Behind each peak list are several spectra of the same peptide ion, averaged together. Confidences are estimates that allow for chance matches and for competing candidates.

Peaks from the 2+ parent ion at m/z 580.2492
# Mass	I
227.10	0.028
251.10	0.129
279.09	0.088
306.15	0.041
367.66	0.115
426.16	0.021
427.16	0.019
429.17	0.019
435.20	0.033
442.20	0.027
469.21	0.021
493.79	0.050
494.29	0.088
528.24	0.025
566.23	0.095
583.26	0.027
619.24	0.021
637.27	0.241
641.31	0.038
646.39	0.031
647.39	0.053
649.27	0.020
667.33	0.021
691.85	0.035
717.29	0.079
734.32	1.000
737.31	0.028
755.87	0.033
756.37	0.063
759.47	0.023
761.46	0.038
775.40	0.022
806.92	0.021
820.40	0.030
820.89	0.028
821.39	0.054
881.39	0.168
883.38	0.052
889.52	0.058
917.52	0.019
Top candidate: DYFPAMEMR (high)
Modified residues: none | Elemental formula: C51H74N12O15S2 | Calculated mass: 1158.4838 Da | Order taken from the database: D1-Y2, M8-R9
Assignments: a2 at 251.10; b2 at 279.09; y2 at 306.15; y6²⁺ at 367.66; b3 at 426.16; int. PAME at 429.17; y3 at 435.20; y4 at 566.23; y5-H2O at 619.24; y5 at 637.27; y6-NH3 at 717.29; y6 at 734.32; y7 at 881.39

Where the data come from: Sample species: Zea mays. Fragmentation by CID.